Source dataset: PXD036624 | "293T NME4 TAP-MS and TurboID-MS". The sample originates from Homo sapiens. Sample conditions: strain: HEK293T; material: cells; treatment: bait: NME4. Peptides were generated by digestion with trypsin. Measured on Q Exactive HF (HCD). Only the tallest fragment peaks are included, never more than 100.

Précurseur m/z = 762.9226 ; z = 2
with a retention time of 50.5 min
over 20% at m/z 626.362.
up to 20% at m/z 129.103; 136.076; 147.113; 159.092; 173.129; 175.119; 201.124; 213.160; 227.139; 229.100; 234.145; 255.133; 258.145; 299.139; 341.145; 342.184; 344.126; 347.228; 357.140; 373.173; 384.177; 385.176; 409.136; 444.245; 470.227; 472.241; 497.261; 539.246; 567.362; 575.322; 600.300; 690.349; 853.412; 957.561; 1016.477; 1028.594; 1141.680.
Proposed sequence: (+26.02)-DLELAYQVHGLLK
Estimated confidence: 0.70
Close rivals: something unlisted - 0.30
Measured neutral mass: 1523.831 Da
Fragment annotation: 129.103 y1-H2O, 136.076 Imm-Y, 147.113 y1, 227.139 a2, 255.133 b2, 384.177 b3, 497.261 b4, 567.362 y5, 957.561 y8, 1028.594 y9, 1141.680 y10